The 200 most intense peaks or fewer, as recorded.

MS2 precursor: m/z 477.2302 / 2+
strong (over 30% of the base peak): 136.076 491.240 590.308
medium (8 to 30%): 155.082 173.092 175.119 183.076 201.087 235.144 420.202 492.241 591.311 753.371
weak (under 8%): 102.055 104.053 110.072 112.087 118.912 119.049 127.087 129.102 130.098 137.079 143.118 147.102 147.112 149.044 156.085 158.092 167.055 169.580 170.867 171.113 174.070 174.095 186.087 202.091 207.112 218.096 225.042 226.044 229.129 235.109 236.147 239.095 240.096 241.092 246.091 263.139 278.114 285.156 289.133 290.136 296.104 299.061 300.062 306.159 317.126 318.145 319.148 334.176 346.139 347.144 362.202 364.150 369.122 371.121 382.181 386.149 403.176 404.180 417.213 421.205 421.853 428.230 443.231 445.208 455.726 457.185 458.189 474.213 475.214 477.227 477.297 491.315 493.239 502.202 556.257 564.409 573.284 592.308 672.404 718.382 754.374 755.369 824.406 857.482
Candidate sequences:
1. EAYVANMR	secure, 99%
Mods: none; Elemental formula: C40H64N12O13S; Monoisotopic mass: 952.4437 Da; Precursor mass error: +2.3 ppm; Explained intensity: 85%; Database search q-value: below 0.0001
Marked peaks: 102.06 a1; 104.05 imm M; 112.09 imm R-NH3; 136.08 imm Y; 137.08 imm Y+i; 143.12 internal VA-CO; 158.09 y1-NH3; 171.11 internal VA; 173.09 a2; 174.10 a2+i; 175.12 y1; 183.08 b2-H2O; 186.09 internal AN; 201.09 b2; 202.09 b2+i; 207.11 internal AY-CO; 218.10 internal NM-CO; 235.11 internal AY; 235.14 internal YV-CO; 236.15 internal YV-CO+i; 246.09 internal NM; 263.14 internal YV; 285.16 internal VAN; 289.13 y2-NH3; 290.14 y2-NH3+i; 306.16 y2; 317.13 internal ANM; 334.18 internal AYV; 346.14 b3-H2O; 347.14 b3-H2O+i; 364.15 b3; 403.18 y3-NH3; 404.18 y3-NH3+i; 420.20 y3; 421.21 y3+i; 445.21 b4-H2O; 474.21 y4-NH3; 475.21 y4-NH3+i; 477.23 precursor^2; 491.24 y4; 492.24 y4+i; 573.28 y5-NH3; 590.31 y5; 591.31 y5+i; 753.37 y6; 754.37 y6+i; 824.41 y7

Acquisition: Sample source (organism): Chlamydomonas reinhardtii. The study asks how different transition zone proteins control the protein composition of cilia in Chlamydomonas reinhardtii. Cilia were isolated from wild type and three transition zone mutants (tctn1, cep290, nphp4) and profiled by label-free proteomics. Experimental condition: strain: 21gr (CC-1690, mt+); genotype: wild type; material: cilia. Digestion was done with trypsin. The instrument was Q Exactive HF, and the fragmentation method was HCD.